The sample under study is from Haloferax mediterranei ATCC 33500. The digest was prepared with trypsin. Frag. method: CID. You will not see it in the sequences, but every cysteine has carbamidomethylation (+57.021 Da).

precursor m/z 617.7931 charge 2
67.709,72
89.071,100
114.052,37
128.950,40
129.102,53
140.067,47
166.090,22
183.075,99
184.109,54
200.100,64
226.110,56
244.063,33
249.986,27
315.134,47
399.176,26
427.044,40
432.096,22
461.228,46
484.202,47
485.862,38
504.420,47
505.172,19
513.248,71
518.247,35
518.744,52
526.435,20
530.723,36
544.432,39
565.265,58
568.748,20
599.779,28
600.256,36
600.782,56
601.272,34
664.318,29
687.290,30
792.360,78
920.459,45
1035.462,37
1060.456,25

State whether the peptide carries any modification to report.
The answer is no.

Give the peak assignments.
y6 (792.360); y7 +K (920.459); y8 +D (1035.462); y8++ (518.247); b2 +AQ (200.100); b3 +D (315.134); b6 +KED (687.290); b9 +LME (1060.456); b2-NH3 (183.075)

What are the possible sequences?
AQDKEDLMER [confident]

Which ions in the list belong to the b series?
b2, b3, b6 and b9.

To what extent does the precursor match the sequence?
By calculation the m/z is 617.7903, which means an error of +4.6 ppm.

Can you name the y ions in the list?
y6, y7 and y8.

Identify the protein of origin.
Nodulation protein (cysH, I3R3J2), residues 307 to 316.